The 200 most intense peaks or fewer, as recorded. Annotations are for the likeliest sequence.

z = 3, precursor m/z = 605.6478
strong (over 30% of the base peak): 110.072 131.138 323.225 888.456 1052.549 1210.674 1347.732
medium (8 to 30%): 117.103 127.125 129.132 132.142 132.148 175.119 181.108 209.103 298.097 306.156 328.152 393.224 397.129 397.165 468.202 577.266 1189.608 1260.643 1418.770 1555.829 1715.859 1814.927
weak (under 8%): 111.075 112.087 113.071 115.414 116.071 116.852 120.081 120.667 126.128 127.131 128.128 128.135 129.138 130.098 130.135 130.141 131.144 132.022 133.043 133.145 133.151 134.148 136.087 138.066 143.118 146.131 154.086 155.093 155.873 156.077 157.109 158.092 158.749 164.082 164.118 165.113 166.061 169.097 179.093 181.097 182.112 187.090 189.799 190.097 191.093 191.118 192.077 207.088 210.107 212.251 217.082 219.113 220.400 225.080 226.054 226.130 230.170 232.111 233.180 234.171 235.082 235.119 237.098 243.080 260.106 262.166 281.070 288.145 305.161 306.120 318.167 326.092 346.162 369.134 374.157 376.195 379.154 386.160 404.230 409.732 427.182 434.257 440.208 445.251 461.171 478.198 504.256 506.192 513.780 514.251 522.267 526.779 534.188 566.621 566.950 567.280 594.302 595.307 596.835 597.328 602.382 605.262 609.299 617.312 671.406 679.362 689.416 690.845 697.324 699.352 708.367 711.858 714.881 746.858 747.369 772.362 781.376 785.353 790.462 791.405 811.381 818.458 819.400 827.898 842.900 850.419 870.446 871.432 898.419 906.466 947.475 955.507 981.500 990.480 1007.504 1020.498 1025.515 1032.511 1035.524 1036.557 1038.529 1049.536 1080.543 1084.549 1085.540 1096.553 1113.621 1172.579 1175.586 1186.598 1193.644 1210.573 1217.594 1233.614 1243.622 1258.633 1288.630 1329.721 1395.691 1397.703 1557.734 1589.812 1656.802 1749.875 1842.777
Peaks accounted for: 110.072 (imm. H); 111.075 (imm. H isotope); 112.087 (imm. R-NH3); 120.081 (imm. F); 126.128 (tag reporter); 127.125 (tag reporter); 127.131 (tag reporter); 128.128 (tag reporter); 128.135 (tag reporter); 129.132 (tag reporter); 129.138 (tag reporter); 130.135 (tag reporter); 130.141 (tag reporter); 131.138 (tag reporter); 131.144 (tag reporter); 132.142 (tag reporter); 132.148 (tag reporter); 133.043 (imm. C(cam)); 133.145 (tag reporter); 133.151 (tag reporter); 134.148 (tag reporter); 157.109 (y1-H2O); 158.092 (y1-NH3); 175.119 (y1); 305.161 (y2-NH3); 376.195 (y3-NH3); 393.224 (y3); 504.256 (y4-H2O); 522.267 (y4); 609.299 (y5); 617.312 (y11-H2O++); 697.324 (y12-H2O++); 708.367 (y6); 711.858 (b10++); 791.405 (y7-H2O); 888.456 (y8-H2O); 906.466 (y8); 1025.515 (y9-H2O); 1096.553 (y10-H2O); 1233.614 (y11-H2O); 1814.927 (parent)
Putative peptide: [+304.2071]-VC[+57.0215]HAHPTVSEAFR (prob. 0.99)
Modified residues: a TMTpro tag on the N-terminus and carbamidomethylation on C2
Elemental formula: C73[13C]7H124N22[15N]2O22S
Monoisotopic mass: 1813.9218 Da
Mass error: -0.1 ppm
Explained intensity: 35%
Bonds covered: 6 of 12
From protein: Dihydrolipoyl dehydrogenase (DLD, A0A9F5JBR0)
Location: 476-488
Neutral mass: 1813.922 Da
Stretches of unproven order: V1-H5, P6-T7, A11-F12

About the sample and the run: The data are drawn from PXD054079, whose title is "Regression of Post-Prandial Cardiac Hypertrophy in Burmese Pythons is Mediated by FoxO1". The biological source of the sample is Python bivittatus. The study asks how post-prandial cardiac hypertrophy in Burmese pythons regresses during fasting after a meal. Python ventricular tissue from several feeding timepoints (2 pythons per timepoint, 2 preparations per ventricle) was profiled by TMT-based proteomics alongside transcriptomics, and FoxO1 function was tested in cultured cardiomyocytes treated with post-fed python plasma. Recorded for this sample: material: heart ventricle tissue; mixed: pooled feeding timepoints (TMT multiplex). Enzymatic digestion was performed using trypsin. Recorded on Q Exactive HF-X. The software merged each recognised isotope cluster into one peak at charge 1.